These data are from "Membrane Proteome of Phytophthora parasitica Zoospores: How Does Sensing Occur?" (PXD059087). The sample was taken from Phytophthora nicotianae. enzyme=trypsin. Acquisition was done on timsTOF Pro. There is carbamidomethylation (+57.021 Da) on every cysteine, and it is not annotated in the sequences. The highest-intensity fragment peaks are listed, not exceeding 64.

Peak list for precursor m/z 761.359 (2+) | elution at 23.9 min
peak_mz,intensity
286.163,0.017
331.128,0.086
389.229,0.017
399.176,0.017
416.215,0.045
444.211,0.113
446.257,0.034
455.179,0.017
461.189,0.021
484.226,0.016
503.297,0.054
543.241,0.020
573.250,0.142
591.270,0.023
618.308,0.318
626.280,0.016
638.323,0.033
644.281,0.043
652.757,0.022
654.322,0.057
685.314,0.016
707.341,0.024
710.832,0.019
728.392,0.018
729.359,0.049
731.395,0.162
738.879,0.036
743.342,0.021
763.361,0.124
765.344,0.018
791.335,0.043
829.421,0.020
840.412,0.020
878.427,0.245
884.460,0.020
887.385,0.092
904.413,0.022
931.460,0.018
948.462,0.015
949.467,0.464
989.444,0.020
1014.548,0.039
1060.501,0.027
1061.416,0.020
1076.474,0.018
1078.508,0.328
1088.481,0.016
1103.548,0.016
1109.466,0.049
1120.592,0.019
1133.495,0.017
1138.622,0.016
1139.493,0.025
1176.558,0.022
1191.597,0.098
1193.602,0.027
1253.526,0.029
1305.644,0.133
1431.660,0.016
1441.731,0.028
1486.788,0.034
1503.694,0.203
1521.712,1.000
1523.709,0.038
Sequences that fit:
1. TDNLEAM[+15.9949]LN[+0.9840]GGLEK, 95%
Formula: C62H104N16O26S
Calculated monoisotopic mass: 1520.7028 Da
Matched intensity: 74%
Bond coverage: 10 of 13
Observed mass: 1520.703 Da
Order not fixed by the main ion series: N9-G10, L12-K14
Ion assignments:
331.13  b3
416.22  a4
444.21  b4
446.26  y4
573.25  b5
618.31  y6
626.28  b6-H2O
644.28  b6
710.83  y13^2
729.36  precursor-CH4SO^2
731.40  y7
791.34  b7
840.41  b8-CH4SO
878.43  y8
887.39  b8-NH3
904.41  b8
931.46  y9-H2O
949.47  y9
1060.50  y10-H2O
1076.47  b10
1078.51  y10
1133.50  b11
1191.60  y11
1305.64  y12
1521.71  precursor